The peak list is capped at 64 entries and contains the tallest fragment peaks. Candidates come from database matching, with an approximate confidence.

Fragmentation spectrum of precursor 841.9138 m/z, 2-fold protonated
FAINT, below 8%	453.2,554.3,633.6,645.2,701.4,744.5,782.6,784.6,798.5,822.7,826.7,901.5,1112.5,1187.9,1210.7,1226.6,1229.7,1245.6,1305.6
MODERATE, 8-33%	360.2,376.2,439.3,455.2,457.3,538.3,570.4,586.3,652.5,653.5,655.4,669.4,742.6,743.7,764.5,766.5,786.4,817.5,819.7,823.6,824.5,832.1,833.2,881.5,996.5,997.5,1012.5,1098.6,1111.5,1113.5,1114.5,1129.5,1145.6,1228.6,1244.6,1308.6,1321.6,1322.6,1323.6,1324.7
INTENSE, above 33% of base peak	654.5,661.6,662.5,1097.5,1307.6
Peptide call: [Acetyl]-LGYPITDDLDVYTR
Posterior probability: 75%
Measured neutral mass: 1681.813 Da
Fragment matches: {"654.5": "y11^2", "1307.6": "y11", "1097.5": "y9", "653.5": "y5", "439.3": "y3", "996.5": "y8", "1308.6": "y11+i", "1098.6": "y9+i", "881.5": "y7", "455.2": "b4-H2O", "1244.6": "b11", "1012.5": "b9-H2O", "538.3": "y4", "669.4": "b6-H2O", "376.2": "b3", "997.5": "y8+i", "1145.6": "b10", "764.5": "y13^2", "766.5": "y6", "586.3": "b5", "1245.6": "b11+i", "1210.7": "y10", "1226.6": "b11-H2O"}

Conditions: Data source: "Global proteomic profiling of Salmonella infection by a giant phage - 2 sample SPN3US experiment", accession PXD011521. Proteins were digested with trypsin. The instrument used was LTQ Orbitrap Velos. Fragments were measured at unit resolution, so match them within 0.5 m/z.